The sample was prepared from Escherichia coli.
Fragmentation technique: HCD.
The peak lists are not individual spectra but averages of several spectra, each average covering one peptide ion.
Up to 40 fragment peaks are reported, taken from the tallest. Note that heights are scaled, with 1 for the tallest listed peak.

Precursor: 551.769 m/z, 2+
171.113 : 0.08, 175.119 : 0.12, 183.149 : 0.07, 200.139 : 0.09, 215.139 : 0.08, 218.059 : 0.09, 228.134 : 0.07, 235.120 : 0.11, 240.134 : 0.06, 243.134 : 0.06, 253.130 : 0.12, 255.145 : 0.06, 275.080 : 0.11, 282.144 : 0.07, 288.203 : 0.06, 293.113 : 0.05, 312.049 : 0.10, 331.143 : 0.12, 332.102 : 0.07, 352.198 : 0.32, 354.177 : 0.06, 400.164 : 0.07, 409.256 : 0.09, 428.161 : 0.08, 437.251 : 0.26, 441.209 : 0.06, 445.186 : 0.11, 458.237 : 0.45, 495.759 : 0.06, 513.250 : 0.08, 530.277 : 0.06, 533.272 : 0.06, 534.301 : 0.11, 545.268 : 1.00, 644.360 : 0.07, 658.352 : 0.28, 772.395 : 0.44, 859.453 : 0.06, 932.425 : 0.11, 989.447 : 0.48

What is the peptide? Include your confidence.
IGC(cam)NISPGER - 99%

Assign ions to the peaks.
171.113 (b2); 175.119 (y1); 200.139 (internal NI-28); 218.059 (internal GC(cam)); 228.134 (internal NI); 275.080 (internal C(cam)N); 331.143 (b3); 332.102 (internal GC(cam)N); 428.161 (b4-17); 441.209 (y4-17); 445.186 (b4); 458.237 (y4); 545.268 (y5); 658.352 (y6); 772.395 (y7); 932.425 (y8); 989.447 (y9)